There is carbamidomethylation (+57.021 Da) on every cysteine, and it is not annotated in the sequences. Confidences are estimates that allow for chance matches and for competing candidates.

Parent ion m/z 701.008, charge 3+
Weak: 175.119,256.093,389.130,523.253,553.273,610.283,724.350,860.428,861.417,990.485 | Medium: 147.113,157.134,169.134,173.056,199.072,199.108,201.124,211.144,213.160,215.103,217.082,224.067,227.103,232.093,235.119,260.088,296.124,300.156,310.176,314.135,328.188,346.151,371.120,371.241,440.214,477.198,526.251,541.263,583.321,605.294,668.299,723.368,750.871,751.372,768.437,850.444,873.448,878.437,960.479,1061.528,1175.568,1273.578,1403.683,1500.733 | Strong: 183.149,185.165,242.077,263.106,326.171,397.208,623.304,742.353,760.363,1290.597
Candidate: IVDGSEPLDNTSIHPESYK
Certainty: near certain
Runners-up: n/a
Modified residues: none
Calculated monoisotopic mass: 2100.0011 Da
Intensity explained: 76%
Cleavages seen: 15 of 18
Order not fixed by the main ion series: I1-V2, G4-E6
Fragment ions: y1 (147.113), int DG (173.056), int PL-CO (183.149), a2 (185.165), int SE-H2O (199.072), y3 2+ (199.108), int SI (201.124), int PL (211.144), b2 (213.160), int VD (215.103), int SE (217.082), int EP (227.103), int HP (235.119), int DGS-H2O (242.077), int DGS (260.088), int SEP-H2O (296.124), y2 (310.176), int SEP (314.135), int PLD (326.171), b3 (328.188), int DGSE (389.130), y3 (397.208), int PLDN (440.214), int PESY (477.198), y4 (526.251), int PLDNT (541.263), y5-H2O (605.294), y5 (623.304), y6-H2O (742.353), y13 2+ (750.871), y13 2+ isotope (751.372), y6 (760.363), y7 (873.448), y8 (960.479), y9 (1061.528), y10 (1175.568), y11-NH3 (1273.578), y11 (1290.597), y12 (1403.683), y13 (1500.733)

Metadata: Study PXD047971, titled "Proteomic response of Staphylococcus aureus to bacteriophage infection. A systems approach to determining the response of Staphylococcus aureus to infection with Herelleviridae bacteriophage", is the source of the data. The sample was sourced from Staphylococcus aureus. Experimental condition: strain: SA191REV (sequence type 239); material: cells; medium: LB. The enzyme used for digestion was trypsin. MS used: Q Exactive HF.